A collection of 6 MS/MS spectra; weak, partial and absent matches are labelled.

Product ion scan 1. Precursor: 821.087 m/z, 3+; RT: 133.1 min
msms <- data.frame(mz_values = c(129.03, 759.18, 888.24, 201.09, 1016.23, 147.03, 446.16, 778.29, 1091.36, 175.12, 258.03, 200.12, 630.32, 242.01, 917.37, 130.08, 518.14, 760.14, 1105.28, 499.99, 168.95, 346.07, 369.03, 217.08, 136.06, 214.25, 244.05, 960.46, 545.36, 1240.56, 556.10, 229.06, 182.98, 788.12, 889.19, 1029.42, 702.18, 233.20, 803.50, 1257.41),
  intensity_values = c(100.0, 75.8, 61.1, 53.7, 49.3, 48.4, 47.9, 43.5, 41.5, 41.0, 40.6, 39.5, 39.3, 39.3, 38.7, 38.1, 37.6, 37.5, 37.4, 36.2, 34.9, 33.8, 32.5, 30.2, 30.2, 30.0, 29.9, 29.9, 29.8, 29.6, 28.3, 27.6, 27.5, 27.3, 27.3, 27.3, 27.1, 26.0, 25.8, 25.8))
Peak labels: none made
Best candidate: no reliable match

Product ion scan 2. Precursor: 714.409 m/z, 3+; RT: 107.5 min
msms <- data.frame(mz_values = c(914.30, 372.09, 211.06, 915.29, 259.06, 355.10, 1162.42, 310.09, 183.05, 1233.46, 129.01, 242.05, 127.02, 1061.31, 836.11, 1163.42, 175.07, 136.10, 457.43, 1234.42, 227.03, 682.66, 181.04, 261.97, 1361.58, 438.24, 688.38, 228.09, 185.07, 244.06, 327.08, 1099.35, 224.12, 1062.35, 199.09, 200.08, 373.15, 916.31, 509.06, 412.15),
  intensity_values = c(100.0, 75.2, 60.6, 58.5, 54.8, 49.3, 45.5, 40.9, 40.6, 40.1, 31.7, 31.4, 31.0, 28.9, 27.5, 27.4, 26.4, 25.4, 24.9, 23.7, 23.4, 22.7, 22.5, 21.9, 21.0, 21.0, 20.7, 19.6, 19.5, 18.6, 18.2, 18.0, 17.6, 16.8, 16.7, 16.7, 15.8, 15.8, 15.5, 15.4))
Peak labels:
175.07 → y1 +R
688.38 → y6
914.30 → y8 +PE
1061.31 → y9 +F
1162.42 → y10 +T
1233.46 → y11 +A
412.15 → y11^3+
1361.58 → y12 +Q
836.11 → y15^2+ +PLV
259.06 → b2 +SK(+43.01)
372.09 → b3 +L
242.05 → b2-NH3
373.15 → b3 isotope
915.29 → y8 isotope
1062.35 → y9 isotope
1163.42 → y10 isotope
1234.42 → y11 isotope
Best candidate: SK(+43.01)LVPLVQATFPENAVTKR, 0.90

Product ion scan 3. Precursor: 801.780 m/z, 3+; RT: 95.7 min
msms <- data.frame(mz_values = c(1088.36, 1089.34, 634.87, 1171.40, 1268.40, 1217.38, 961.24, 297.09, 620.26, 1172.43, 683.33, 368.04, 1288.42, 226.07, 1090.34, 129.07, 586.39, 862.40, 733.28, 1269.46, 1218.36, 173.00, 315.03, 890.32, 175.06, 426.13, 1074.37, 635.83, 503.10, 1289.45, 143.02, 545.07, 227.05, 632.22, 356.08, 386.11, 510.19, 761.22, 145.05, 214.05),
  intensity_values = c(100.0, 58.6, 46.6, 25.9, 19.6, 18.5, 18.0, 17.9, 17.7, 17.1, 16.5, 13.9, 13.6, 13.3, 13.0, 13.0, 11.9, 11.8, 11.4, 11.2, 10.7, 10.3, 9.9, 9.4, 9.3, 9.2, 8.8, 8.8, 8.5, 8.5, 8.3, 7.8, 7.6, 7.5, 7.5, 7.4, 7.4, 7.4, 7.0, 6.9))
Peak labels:
175.06 → y1 +R
503.10 → y5
632.22 → y6 +E
761.22 → y7 +E
890.32 → y8 +E
961.24 → y9 +A
1074.37 → y10 +L
1171.40 → y11 +P
586.39 → y11^2+
1268.40 → y12 +P
634.87 → y12^2+
683.33 → y13^2+ +P
426.13 → b7^2+
315.03 → y3-H2O
356.08 → a3
1172.43 → y11 isotope
1269.46 → y12 isotope
Best candidate: (+43.01)-LVKPQKLSTPPPLAEEEGLASR, 0.45; else LVKPQK(+43.01)LSTPPPLAEEEGLASR, 0.20; else LVK(+43.01)PQKLSTPPPLAEEEGLASR, 0.15

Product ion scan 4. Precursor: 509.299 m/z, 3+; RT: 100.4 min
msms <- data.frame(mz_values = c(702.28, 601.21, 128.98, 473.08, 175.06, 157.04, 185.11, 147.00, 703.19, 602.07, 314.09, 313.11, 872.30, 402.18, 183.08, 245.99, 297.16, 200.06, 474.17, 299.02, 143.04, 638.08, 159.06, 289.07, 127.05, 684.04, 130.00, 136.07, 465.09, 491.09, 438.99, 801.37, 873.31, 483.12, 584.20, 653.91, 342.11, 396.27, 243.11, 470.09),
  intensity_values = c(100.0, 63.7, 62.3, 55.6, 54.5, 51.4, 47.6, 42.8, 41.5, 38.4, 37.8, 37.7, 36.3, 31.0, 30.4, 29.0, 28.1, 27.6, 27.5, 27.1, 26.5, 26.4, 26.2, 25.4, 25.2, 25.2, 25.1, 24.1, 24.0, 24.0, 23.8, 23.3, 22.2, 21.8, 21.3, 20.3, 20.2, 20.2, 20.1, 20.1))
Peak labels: none made
Best candidate: unassigned

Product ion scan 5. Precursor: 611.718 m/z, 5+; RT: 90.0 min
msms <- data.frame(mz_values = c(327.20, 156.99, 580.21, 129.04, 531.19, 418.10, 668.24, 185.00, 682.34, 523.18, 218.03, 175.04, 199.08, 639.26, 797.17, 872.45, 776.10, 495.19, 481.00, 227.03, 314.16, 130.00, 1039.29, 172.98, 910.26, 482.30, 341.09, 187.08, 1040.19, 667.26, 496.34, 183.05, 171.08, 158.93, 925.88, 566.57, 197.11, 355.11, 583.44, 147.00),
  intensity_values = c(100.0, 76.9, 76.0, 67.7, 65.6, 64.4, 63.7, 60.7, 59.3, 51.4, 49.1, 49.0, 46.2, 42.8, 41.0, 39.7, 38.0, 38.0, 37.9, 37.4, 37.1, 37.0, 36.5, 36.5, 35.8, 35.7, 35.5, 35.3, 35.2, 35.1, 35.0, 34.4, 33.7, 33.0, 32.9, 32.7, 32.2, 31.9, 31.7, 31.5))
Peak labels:
147.00 → y1 +K
218.03 → y2 +A
418.10 → y4 +AE
531.19 → y5 +I
327.20 → b3 +RGL
523.18 → b5 +PV
580.21 → b6 +G
667.26 → b7 +S
129.04 → a1 or y1-H2O
Best candidate: RGLPVGSPPESIISPHHTSEDSELIAEAK with an M+1 precursor, 0.90

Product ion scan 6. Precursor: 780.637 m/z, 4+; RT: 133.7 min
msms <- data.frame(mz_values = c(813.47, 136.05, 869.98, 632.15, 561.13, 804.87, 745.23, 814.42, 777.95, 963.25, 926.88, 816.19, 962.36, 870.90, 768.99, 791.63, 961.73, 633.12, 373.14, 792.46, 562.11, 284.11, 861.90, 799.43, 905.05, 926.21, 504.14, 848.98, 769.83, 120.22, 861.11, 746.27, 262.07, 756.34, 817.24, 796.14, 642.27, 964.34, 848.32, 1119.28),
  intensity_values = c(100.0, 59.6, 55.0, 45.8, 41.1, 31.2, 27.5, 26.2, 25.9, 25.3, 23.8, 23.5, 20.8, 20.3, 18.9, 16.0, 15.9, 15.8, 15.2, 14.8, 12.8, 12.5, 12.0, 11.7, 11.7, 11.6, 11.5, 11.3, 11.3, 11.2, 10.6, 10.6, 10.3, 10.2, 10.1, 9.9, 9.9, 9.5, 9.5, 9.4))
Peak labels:
262.07 → y2 +DK
504.14 → y4 +NQ
561.13 → y5 +G
632.15 → y6 +A
745.23 → y7 +L
816.19 → y8 +A
963.25 → y9 +F
796.14 → b8
777.95 → b14^2+
813.47 → b15^2+ +A
869.98 → b16^2+ +L
926.88 → b17^2+ +L
962.36 → b18^2+ +A
373.14 → y7^2+ or y3-NH3
1119.28 → b11 or y20^2+
136.05 → imm Y
562.11 → y5 isotope
633.12 → y6 isotope
746.27 → y7 isotope
817.24 → y8 isotope
964.34 → y9 isotope
Best candidate: TAQEGDHGSHVYTK(+43.01)ALLAYAFALAGNQDK, 0.80; else (+43.01)-TAQEGDHGSHVYTKALLAYAFALAGNQDK, 0.05

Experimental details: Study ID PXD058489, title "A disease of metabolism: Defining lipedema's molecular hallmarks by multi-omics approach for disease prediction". The sample originates from Homo sapiens. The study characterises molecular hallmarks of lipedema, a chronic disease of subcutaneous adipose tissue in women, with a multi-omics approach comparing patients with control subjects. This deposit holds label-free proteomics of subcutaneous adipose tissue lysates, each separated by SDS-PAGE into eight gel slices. The sample was digested using trypsin. Measurements were performed with Orbitrap Fusion Lumos as the instrument. Expect fragment mass errors of up to 0.5 m/z.